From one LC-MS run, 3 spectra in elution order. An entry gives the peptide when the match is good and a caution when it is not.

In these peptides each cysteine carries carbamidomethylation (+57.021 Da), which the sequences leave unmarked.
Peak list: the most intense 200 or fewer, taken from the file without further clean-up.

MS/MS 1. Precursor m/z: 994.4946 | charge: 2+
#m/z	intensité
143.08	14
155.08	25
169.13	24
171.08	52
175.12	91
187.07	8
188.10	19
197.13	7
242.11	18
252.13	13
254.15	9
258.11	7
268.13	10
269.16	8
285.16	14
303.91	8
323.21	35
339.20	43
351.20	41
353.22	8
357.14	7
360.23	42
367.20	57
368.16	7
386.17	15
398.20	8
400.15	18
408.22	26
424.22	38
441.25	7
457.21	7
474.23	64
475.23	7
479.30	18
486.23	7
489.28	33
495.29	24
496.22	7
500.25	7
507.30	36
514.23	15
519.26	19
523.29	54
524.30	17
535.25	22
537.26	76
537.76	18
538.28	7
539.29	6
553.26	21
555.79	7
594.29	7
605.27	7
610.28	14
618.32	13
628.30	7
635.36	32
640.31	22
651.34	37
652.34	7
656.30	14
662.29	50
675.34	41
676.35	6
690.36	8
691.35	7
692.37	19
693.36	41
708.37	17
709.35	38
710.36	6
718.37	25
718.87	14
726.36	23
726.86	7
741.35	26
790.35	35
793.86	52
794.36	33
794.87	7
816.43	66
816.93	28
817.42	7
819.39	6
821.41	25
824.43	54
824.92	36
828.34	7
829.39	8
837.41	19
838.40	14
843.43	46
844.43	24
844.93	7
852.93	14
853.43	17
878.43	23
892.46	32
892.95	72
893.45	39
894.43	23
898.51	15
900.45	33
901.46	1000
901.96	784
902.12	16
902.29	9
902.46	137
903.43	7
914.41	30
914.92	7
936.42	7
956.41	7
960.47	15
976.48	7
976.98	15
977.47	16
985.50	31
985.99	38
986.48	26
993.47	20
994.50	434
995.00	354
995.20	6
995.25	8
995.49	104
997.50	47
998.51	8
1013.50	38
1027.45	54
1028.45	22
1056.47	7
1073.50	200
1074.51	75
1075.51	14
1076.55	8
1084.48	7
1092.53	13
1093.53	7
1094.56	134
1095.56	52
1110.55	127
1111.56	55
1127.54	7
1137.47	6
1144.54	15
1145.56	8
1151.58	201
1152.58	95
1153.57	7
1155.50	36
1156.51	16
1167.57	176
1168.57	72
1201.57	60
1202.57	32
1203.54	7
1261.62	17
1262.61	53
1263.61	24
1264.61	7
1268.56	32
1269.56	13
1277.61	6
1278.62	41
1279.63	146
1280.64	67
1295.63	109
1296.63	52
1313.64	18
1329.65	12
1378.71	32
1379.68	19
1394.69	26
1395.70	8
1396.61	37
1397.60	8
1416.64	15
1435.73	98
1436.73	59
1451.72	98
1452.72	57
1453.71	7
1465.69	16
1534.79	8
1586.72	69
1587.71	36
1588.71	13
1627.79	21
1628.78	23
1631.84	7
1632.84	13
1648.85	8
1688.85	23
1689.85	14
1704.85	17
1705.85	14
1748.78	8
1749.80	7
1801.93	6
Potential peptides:
* GEP[Oxidation]GPVGVQGPPGPAGEEGKR, probability 35%
* GEPGP[Oxidation]VGVQGPPGPAGEEGKR, probability 20%
Same sequence; the site is what is uncertain.
Neutral mass: 1986.975 Da
Fragment ions, taking the likeliest candidate: y1 at 175.12, y3 at 360.23, y4 at 489.28, y5 at 618.32, y6 at 675.34, y8 at 843.43, y9 at 900.45, y10 at 997.50, y11 at 1094.56, y12 at 1151.58, y13 at 1279.63, y13(2+) at 640.31, y14 at 1378.71, y15 at 1435.73, y15(2+) at 718.37, y16 at 1534.79, y17 at 1631.84, y17(2+) at 816.43, y18 at 1688.85, y19 at 1801.93, y19(2+) at 901.46, b2 at 187.07, b4 at 357.14, b6 at 553.26, b7 at 610.28, b8 at 709.35, b9 at 837.41, b10 at 894.43, b15 at 1313.64, y11-H2O at 1076.55, y13-H2O at 1261.62, y13-NH3 at 1262.61, y19-H2O(2+) at 892.46, y19-NH3(2+) at 892.95, b6-H2O at 535.25, b8-H2O at 691.35, b9-H2O at 819.39, b13-H2O at 1127.54, b15-H2O at 1295.63, precursor-H2O(2+) at 985.50, precursor-NH3(2+) at 985.99, precursor(2+) at 994.50, internal P[Oxidation]G-CO at 143.08, internal GP at 155.08, internal PV-CO at 169.13, internal P[Oxidation]G at 171.08, internal PV at 197.13, internal GPP at 252.13, internal GPV at 254.15, internal AGE at 258.11, internal P[Oxidation]GP at 268.13, internal GVQ at 285.16, internal PVGV at 353.22, internal P[Oxidation]GPV at 367.20, internal P[Oxidation]GPVG at 424.22, internal P[Oxidation]GPVGV at 523.29, internal P[Oxidation]GPVGV iso1 at 524.30, y6 iso1 at 676.35, b8 iso1 at 710.36, y15(2+) iso1 at 718.87, y17(2+) iso1 at 816.93, y19-NH3(2+) iso1 at 893.45, y19(2+) iso1 at 901.96, y19(2+) iso2 at 902.46, precursor(2+) iso1 at 995.00, precursor(2+) iso2 at 995.49, y10 iso1 at 998.51, y11 iso1 at 1095.56, y12 iso1 at 1152.58, y13-NH3 iso1 at 1263.61, y13-NH3 iso2 at 1264.61, y13 iso1 at 1280.64, b15-H2O iso1 at 1296.63, y15 iso1 at 1436.73, y17 iso1 at 1632.84, y18 iso1 at 1689.85

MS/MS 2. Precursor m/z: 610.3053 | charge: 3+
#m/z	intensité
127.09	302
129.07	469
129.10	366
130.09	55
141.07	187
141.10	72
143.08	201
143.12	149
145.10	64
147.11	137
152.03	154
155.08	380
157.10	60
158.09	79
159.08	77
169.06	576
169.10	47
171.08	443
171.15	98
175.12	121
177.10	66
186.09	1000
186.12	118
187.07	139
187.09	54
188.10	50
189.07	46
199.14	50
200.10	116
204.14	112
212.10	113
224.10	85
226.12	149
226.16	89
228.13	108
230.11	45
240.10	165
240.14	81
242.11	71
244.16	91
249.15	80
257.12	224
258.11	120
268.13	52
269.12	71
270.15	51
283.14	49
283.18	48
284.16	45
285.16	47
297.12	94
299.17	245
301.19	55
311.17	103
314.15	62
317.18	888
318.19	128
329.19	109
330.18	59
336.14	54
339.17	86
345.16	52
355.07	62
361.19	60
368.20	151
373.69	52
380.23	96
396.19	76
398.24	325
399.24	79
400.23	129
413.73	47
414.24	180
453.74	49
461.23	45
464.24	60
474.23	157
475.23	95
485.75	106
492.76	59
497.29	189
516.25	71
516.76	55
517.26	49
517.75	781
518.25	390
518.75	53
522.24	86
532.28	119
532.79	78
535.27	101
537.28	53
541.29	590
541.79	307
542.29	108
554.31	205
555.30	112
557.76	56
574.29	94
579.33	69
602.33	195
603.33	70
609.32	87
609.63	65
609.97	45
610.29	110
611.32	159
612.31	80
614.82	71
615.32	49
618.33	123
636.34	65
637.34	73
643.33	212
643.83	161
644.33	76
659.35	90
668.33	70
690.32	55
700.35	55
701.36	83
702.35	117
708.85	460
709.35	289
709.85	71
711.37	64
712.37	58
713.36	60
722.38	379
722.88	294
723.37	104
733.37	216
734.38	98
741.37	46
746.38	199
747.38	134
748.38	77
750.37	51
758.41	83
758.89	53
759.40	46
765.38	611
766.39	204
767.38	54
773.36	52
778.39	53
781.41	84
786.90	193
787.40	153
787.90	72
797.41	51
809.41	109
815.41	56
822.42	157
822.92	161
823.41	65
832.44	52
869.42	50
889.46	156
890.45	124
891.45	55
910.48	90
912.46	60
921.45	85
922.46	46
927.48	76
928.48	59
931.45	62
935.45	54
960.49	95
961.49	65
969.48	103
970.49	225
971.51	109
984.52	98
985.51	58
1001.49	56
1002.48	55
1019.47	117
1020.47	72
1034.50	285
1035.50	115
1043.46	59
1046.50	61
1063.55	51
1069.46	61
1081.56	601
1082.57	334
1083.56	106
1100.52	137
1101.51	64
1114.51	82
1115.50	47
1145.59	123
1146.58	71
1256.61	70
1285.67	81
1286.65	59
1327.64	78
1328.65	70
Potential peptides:
* GQAGVMGFPGPKGAAGEP[Oxidation]GK, probability 90%
Error: +0.2 ppm | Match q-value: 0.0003 | From protein: Collagen alpha-1(I) chain (COL1A1, P02452) | Position in protein: 575-594 | Neutral mass: 1827.894 Da | Residues whose order the peaks leave open: G1-Q2, P11-K12, G13-A14, A15-E17
Fragment ions: y1 at 147.11, y2 at 204.14, y3 at 317.18, y6 at 574.29, y8 at 702.35, y10 at 927.48, y10(2+) at 464.24, y11 at 984.52, y11(2+) at 492.76, y12 at 1081.56, y12(2+) at 541.29, y13(2+) at 614.82, y14 at 1285.67, y14(2+) at 643.33, y15(2+) at 708.85, y17(2+) at 786.90, y18(2+) at 822.42, b2 at 186.09, b3 at 257.12, b4 at 314.15, y1-H2O at 129.10, y1-NH3 at 130.09, y2-H2O at 186.12, y3-H2O at 299.17, y10-NH3 at 910.48, y12-H2O at 1063.55, y12-H2O(2+) at 532.28, y15-NH3(2+) at 700.35, y17-NH3(2+) at 778.39, b2-NH3 at 169.06, b3-NH3 at 240.10, b4-NH3 at 297.12, b5-NH3 at 396.19, a2 at 158.09, internal GAA at 200.10, internal AGV at 228.13, internal AGE at 258.11, internal GPK at 283.18, internal MGF at 336.14, internal GVMG at 345.16, internal PGPK at 380.23, b2 iso1 at 187.09, y3 iso1 at 318.19, y12-H2O(2+) iso1 at 532.79, y12(2+) iso1 at 541.79, y12(2+) iso2 at 542.29, y13(2+) iso1 at 615.32, y14(2+) iso1 at 643.83, y14(2+) iso2 at 644.33, y15(2+) iso1 at 709.35, y15(2+) iso2 at 709.85, y17(2+) iso1 at 787.40, y17(2+) iso2 at 787.90, y18(2+) iso1 at 822.92, y10 iso1 at 928.48, y12 iso1 at 1082.57, y12 iso2 at 1083.56

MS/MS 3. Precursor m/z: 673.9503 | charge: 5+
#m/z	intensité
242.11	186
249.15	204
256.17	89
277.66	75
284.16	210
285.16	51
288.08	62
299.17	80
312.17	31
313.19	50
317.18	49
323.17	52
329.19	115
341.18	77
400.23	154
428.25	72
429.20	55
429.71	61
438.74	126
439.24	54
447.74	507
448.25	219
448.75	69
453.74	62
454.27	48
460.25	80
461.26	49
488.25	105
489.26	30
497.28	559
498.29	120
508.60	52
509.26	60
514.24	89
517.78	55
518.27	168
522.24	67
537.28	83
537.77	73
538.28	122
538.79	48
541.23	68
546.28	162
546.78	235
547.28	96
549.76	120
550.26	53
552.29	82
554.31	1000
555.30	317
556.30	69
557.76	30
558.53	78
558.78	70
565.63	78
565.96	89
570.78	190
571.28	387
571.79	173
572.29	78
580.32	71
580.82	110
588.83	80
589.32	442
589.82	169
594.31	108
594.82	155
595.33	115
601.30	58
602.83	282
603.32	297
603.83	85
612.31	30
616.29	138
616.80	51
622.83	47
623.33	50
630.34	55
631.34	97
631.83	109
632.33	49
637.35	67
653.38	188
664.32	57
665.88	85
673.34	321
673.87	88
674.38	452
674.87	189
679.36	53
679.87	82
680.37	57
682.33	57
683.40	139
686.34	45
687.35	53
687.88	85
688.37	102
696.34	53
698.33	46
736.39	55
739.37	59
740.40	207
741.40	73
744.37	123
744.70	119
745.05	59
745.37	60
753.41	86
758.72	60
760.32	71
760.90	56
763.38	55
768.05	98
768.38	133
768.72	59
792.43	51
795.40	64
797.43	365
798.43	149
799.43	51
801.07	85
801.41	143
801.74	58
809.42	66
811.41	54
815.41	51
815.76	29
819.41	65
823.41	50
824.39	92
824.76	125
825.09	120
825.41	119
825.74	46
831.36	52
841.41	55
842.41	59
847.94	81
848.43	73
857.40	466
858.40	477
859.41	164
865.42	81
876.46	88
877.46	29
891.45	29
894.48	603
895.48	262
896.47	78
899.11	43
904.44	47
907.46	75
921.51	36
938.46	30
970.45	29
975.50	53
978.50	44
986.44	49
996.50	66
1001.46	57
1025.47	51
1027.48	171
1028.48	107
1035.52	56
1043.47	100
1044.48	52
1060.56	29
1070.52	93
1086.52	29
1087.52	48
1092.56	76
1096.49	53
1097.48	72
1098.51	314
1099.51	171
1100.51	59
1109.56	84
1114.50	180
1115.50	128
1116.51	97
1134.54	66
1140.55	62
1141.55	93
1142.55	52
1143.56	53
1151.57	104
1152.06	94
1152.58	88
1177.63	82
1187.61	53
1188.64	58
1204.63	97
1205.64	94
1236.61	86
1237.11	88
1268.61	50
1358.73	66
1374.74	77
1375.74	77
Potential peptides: no reliable match
Neutral mass: 3364.715 Da

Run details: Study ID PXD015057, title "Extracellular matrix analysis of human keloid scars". Species of origin: Homo sapiens. Sample conditions: material: dermis (de-epithelialized skin); extract: 4 M guanidine hydrochloride (integral ECM fraction). Protease: trypsin. The instrument used was Q Exactive.